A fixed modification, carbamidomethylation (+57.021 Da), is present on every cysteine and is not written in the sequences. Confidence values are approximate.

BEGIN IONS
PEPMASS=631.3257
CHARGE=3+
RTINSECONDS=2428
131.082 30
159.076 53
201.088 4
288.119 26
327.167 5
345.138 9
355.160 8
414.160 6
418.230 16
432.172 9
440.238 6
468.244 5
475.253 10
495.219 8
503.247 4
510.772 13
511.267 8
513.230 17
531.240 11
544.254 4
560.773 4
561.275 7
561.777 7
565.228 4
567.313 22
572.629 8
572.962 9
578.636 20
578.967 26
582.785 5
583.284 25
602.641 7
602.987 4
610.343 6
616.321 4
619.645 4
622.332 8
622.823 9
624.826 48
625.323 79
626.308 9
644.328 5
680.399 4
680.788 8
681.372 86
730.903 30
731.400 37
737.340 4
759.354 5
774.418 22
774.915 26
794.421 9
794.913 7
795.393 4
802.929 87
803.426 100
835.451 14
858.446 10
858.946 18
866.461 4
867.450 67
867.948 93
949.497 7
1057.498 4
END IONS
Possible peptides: {"SAEGSVLDLANPQGLAGHR": 0.99}
PTMs: none
Molecular formula: C79H130N26O28
Error: +0.3 ppm
Observed mass: 1890.955 Da
Residues the ladder does not order: S1-A2, P12-Q13, G14-L15, A16-R19
Annotated peaks: y16^2 iso1 at 803.43 | y17^2 iso1 at 867.95 | y16^2 at 802.93 | y13^2 at 681.37 | p-H2O^3 at 625.32 | y17^2 at 867.45 | b2 at 159.08 | y12^2 at 624.83 | y14^2 iso1 at 731.40 | y14^2 at 730.90 | a2 at 131.08 | y17^3 iso1 at 578.97 | y15^2 iso1 at 774.92 | b3 at 288.12 | y15^2 at 774.42 | y11^2 at 567.31 | y17^3 at 578.64 | y17-NH3^2 at 858.95 | b6-H2O at 513.23 | y8^2 at 418.23 | y8 at 835.45 | y10^2 at 510.77 | b6 at 531.24 | y9^2 at 475.25 | y17-H2O^2 at 858.45 | b4 at 345.14 | b7-H2O at 626.31 | y16-NH3^2 at 794.42 | b5 at 432.17 | y9 at 949.50 | b5-H2O at 414.16 | y6 at 610.34 | y4 at 440.24 | b7 at 644.33 | b8 at 759.35 | int. AE at 201.09 | a6 at 503.25

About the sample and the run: Recorded for this sample: run type: standard. Peptide fragmentation: HCD. The sample consists of synthetic peptides.